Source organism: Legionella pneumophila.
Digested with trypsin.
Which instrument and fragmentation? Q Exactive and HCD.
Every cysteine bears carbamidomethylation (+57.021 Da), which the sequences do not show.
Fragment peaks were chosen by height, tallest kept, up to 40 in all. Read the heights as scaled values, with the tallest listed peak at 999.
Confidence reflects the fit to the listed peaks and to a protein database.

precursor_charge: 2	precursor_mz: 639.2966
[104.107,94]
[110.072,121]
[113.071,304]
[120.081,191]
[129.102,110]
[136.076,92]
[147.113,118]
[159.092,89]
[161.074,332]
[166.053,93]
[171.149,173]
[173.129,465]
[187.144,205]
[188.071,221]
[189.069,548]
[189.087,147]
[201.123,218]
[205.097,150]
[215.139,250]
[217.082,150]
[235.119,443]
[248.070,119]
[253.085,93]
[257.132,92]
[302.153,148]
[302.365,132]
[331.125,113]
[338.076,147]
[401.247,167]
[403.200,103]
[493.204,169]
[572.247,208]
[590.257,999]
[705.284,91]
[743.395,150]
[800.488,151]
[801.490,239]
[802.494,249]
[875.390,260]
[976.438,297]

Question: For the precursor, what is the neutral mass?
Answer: Subtract 1.00728 from the m/z and multiply the result by 2: 1276.579 Da.

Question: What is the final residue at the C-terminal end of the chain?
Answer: Tyrosine, written Y.

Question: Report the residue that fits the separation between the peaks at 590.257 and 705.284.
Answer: The gap amounts to 115.027; the matching residue is aspartate (D) at residue mass 115.027.

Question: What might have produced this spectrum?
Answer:
1) GMLTGLDPHSSY, confident, 99%

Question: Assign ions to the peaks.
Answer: imm(H) 110.07, imm(Y) 136.08, a2 161.07, b2 189.07, b3 302.15, b4 403.20, y4 493.20, y5-18 572.25, y5 590.26, y6 705.28, y8 875.39, y9 976.44

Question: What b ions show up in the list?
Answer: b2, b3 and b4.

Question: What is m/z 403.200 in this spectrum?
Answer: It is b4 at m/z 403.200: the first 4 residues (GMLT), charge 1+.

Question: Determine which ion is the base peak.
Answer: mz=590.257; ion=y5; description=the last 5 residues (PHSSY), charge 1+

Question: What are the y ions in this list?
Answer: y4, y5, y6, y8 and y9.